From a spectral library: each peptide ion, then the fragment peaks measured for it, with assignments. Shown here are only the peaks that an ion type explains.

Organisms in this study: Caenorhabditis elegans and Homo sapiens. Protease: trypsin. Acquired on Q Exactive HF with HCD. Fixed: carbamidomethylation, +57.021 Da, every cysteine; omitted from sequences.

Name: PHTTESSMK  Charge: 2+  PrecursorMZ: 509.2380
84.045	9	imm. E-H2O
84.081	25	imm. K-NH3
102.055	4	imm. E
104.053	25	imm. M
110.072	54	imm. H
129.102	44	y1-H2O
130.087	35	y1-NH3
130.104	4	y1-H2O 13C
147.113	58	y1
189.087	10	int. ES-CO
207.125	21	a2
217.082	7	int. ES
219.113	4	b4^2
235.119	100	b2
239.114	11	int. HT
278.153	14	y2
365.186	9	y3
451.706	39	y8-H2O^2
452.216	22	y4
460.711	26	y8^2
500.233	9	parent-H2O^2
581.258	5	y5
682.309	12	y6
722.314	5	b7-H2O
765.345	5	y7-H2O
783.357	33	y7
920.420	6	y8
Reliability: 0.99

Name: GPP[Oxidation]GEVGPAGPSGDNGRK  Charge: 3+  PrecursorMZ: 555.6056
127.087	100	a2
129.103	15	y1-H2O
130.087	5	y1-NH3
143.081	5	int. P[Oxidation]G-CO
147.113	11	y1
155.082	49	b2
169.097	4	int. PA
171.077	14	int. P[Oxidation]G
185.092	3	int. PS
187.071	4	int. GE
226.119	8	int. GPA
268.130	5	b3
283.141	5	int. GPAG
286.141	4	int. GEV
300.119	38	int. P[Oxidation]GE
357.141	6	int. PSGD
397.171	4	int. PP[Oxidation]GE
399.188	14	int. P[Oxidation]GEV
415.710	18	y8^2
444.220	15	y9^2
454.197	4	b5
456.212	8	int. P[Oxidation]GEVG
474.279	16	y4
528.265	16	y11^2
553.263	6	b6
606.309	13	y13^2
610.282	6	b7
646.328	11	y6
699.338	4	y15^2
733.358	12	y7
746.860	6	y16-H2O^2
755.866	41	y16^2
830.412	20	y8
887.435	23	y9
958.470	8	y10
1055.523	21	y11
1112.545	26	y12
1211.616	4	y13
Reliability: 0.90

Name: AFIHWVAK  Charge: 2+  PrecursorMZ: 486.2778
72.081	43	imm. V
84.081	42	imm. K-NH3
86.097	100	imm. L/I
110.072	45	imm. H
120.081	63	imm. F
129.102	47	y1-H2O
130.087	34	y1-NH3
143.118	11	int. VA-CO
147.113	49	y1
159.092	5	imm. W
171.113	6	int. VA
191.118	39	a2
200.139	5	y2-H2O
201.123	21	y2-NH3
218.150	20	y2
219.113	16	b2
251.150	12	int. IH
296.151	6	int. HW-CO
317.218	5	y3
320.682	12	y5^2
324.146	11	int. HW
377.222	5	y6^2
423.216	6	int. HWV
437.231	10	int. IHW
503.299	13	y4
640.360	9	y5
753.439	6	y6
Reliability: 0.99